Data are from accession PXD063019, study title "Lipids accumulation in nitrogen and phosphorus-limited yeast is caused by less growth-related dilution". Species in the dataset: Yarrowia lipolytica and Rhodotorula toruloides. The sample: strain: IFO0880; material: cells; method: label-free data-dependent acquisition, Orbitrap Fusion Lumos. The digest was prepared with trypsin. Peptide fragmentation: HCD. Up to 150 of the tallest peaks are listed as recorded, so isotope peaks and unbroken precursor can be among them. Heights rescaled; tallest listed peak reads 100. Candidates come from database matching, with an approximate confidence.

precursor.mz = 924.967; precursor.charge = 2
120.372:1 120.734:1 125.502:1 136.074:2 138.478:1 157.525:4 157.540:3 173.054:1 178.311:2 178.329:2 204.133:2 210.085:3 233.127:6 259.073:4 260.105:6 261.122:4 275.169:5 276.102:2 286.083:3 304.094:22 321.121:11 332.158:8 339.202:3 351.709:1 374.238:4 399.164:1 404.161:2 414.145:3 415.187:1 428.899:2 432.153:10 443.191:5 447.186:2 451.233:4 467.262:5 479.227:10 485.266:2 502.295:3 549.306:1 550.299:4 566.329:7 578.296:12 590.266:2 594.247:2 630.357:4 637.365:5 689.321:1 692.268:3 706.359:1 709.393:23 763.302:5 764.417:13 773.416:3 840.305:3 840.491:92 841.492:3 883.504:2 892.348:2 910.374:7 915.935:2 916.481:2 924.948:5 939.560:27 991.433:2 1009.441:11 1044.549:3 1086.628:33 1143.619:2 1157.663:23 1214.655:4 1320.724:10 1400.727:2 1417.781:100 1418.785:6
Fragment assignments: 1417.781 = y13; 840.491 = y8; 1086.628 = y10; 939.560 = y9; 1157.663 = y11; 709.393 = y13^2+; 304.094 = b3; 578.296 = PYAFV internal; 1009.441 = b9; 479.227 = PYAF internal; 1320.724 = y12; 432.153 = b4; 332.158 = PYA internal; 910.374 = b8; 566.329 = PLQQV internal; 1418.785 = y13 isotope; 233.127 = PY-CO internal; 260.105 = MQ internal; 275.169 = y3; 467.262 = PLQQ internal; 763.302 = b7; 637.365 = PLQQVA internal; 261.122 = PY internal; 630.357 = y6; 374.238 = y4; 692.268 = b6; 502.295 = y5; 841.492 = y8 isotope; 773.416 = y14^2+; 286.083 = b3-H2O; 339.202 = PLQ internal; 414.145 = b4-H2O; 204.133 = y2; 276.102 = a3; 136.074 = imm Y; 485.266 = y5-NH3; 991.433 = b9-H2O; 404.161 = a4; 173.054 = b2
Sequence: N(deam)GMQPYAFVPLQQVAGK [99%]
Formula: C84H129N21O24S | Monoisotopic mass: 1847.9240 Da | Bond coverage: 13 of 16 | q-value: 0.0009 | Observed mass: 1847.919 Da | Stretches of unproven order: N1-G2, P10-L11, G16-K17